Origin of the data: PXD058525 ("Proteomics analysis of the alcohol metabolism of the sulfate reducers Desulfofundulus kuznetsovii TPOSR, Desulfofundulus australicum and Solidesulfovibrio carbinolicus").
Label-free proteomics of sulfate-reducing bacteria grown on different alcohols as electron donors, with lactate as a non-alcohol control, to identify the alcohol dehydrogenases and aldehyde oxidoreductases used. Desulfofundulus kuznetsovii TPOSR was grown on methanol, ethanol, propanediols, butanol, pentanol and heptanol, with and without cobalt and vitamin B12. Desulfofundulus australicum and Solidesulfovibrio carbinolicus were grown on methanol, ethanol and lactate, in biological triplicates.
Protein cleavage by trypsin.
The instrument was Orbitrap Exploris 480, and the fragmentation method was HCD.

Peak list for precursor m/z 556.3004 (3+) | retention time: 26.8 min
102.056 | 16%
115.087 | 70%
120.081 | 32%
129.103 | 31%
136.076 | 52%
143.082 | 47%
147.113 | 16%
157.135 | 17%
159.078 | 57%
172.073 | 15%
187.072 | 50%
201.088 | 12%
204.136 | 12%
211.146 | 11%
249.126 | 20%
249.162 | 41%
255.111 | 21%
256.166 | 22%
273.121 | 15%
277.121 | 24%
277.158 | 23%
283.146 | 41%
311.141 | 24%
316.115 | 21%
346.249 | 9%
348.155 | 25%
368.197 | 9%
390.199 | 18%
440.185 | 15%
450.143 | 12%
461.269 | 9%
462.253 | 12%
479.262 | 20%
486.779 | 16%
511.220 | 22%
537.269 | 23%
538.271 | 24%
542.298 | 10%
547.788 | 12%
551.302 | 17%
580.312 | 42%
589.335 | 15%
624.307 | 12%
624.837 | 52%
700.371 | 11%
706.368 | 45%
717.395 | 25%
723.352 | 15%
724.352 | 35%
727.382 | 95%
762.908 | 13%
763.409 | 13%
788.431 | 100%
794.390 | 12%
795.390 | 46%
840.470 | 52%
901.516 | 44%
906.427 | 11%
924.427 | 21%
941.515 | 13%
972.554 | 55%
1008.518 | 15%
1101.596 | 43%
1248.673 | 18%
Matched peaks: 102.056 [E immonium], 115.087 [a2], 120.081 [F immonium], 129.103 [y1-18], 136.076 [Y immonium], 143.082 [b2], 147.113 [y1], 159.078 [internal DA-28], 187.072 [internal DA], 201.088 [internal EA], 249.126 [internal FE-28], 249.162 [internal LY-28], 256.166 [b3], 277.121 [internal FE], 277.158 [internal LY], 283.146 [internal YF-28], 311.141 [internal YF], 346.249 [y3], 348.155 [internal FEA], 440.185 [internal YFE], 461.269 [y4], 486.779 [y9^2], 511.220 [internal YFEA], 542.298 [y10-18^2], 551.302 [y10^2], 589.335 [y5], 624.837 [y11^2], 700.371 [y6-17], 706.368 [y12^2], 717.395 [y6], 762.908 [y13^2], 763.409 [y13^2 iso1], 788.431 [y7], 901.516 [y8], 972.554 [y9], 1101.596 [y10], 1248.673 [y11]
Best candidate: AALYFEAIAQQDAKK (99%)
Mods: none
Chemical formula: C76H119N19O23
Calculated mass: 1665.8726 Da
Intensity explained: 65%
Bond coverage: 12 of 14
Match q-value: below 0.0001
Protein: Disulfide bond formation protein DsbA (C3Y92_11115, A0A4P6HKT8)
Residues the ladder does not order: A13-K14
Likely also present: NGTLFTFQGK, 2+, precursor 556.79. Ions: 172.073 [b2], 204.136 [y2], 273.121 [b3], 479.262 [y4], 580.312 [y5], 727.382 [y6], 840.470 [y7], 941.515 [y8]